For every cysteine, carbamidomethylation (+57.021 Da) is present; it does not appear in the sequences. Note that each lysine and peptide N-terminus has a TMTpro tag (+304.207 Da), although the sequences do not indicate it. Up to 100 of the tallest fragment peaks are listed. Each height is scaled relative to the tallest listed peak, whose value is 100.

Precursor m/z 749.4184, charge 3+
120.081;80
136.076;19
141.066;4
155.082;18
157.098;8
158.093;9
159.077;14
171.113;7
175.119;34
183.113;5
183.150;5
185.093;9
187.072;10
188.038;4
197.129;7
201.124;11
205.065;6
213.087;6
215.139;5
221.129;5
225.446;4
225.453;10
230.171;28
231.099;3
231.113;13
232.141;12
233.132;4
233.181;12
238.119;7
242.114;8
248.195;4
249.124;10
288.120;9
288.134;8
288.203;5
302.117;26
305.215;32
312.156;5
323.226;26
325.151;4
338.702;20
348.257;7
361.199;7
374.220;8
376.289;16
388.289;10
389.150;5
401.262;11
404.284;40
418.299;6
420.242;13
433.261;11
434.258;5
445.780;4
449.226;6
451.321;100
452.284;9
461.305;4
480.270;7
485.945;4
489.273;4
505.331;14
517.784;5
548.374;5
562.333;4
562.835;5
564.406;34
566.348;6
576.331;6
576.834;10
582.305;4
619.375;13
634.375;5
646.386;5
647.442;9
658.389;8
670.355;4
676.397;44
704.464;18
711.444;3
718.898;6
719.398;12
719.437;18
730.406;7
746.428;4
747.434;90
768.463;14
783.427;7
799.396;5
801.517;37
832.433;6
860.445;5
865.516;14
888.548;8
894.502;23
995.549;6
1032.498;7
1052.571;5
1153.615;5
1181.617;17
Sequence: VTNGAFTGEISPGM[Oxidation]IK (confident)
Mods: oxidation on M14; Cleavages seen: 14 of 15; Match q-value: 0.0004; Precursor neutral mass: 2245.233 Da
Ion assignments:
y1	451.321
b5	747.434
imm. F	120.081
b4	676.397
b1	404.284
y5-64	801.517
y2	564.406
intact tag	305.215
internal PGM[Oxidation]	302.117
b6	894.502
y4-64	704.464
internal PG	155.082
a5	719.437
b9	1181.617
a1	376.289
b2	505.331
y5	865.516
internal TG	159.077
y4	768.463
b3	619.375
internal FT-18	231.113
y5-64^2	401.262
internal IS	201.124
y5^2	433.261
internal GE	187.072
internal FT	249.124
y3-64	647.442
internal TGE	288.120
internal SP	185.093
y6-64	888.548
internal SPG	242.114
b4-18	658.389
internal SP-28	157.098
b5-17	730.406
b7	995.549
internal GM[Oxidation]	205.065
internal SPGM[Oxidation]	389.150
internal FT-28	221.129
b8	1052.571
a9	1153.615
internal IS-18	183.113
internal TG-18	141.066
y3	711.444

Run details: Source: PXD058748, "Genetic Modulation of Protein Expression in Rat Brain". Sample origin: Rattus norvegicus. Recorded for this sample: material: whole brain. Protease for the digest: trypsin. The spectra come from Orbitrap Fusion, and fragmentation was by HCD.